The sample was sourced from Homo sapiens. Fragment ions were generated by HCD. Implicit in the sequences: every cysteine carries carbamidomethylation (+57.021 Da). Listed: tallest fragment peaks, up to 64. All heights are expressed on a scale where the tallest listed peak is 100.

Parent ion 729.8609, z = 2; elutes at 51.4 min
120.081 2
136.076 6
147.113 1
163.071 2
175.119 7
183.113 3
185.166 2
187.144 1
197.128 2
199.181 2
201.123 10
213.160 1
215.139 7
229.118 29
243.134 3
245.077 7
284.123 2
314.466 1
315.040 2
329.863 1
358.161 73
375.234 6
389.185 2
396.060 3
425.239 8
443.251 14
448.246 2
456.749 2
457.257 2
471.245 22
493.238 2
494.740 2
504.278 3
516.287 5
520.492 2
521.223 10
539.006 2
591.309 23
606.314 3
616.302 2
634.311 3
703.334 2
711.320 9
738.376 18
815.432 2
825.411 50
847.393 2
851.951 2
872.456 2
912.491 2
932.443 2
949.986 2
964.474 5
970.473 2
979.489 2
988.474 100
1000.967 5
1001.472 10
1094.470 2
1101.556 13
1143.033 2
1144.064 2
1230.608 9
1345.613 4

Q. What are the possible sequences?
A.
* LDEIYSFSESLR, 99%

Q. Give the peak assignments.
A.
- immonium F, 120.081
- immonium Y, 136.076
- y1, 175.119
- a2, 201.123
- internal-EI-CO, 215.139
- b2, 229.118
- internal-EI, 243.134
- internal-DE, 245.077
- b3, 358.161
- y3, 375.234
- a4, 443.251
- b4, 471.245
- y8 2+, 494.740
- y4, 504.278
- internal-DEIY, 521.223
- y5, 591.309
- a5, 606.314
- b5-H2O, 616.302
- b5, 634.311
- b6-H2O, 703.334
- y6, 738.376
- y7, 825.411
- y8, 988.474
- y9, 1101.556
- y10, 1230.608

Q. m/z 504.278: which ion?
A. Ion y4 is the peak at m/z 504.278: the last 4 residues (ESLR), charge 1+.

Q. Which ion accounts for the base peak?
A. Assignment for m/z 988.474: y8, i.e. the last 8 residues (YSFSESLR), charge 1+.

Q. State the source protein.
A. X-ray repair cross-complementing protein 5 (XRCC5, P13010), residues 221 to 232.

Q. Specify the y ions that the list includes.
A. y1, y3, y4, y5, y6, y7, y8, y9 and y10.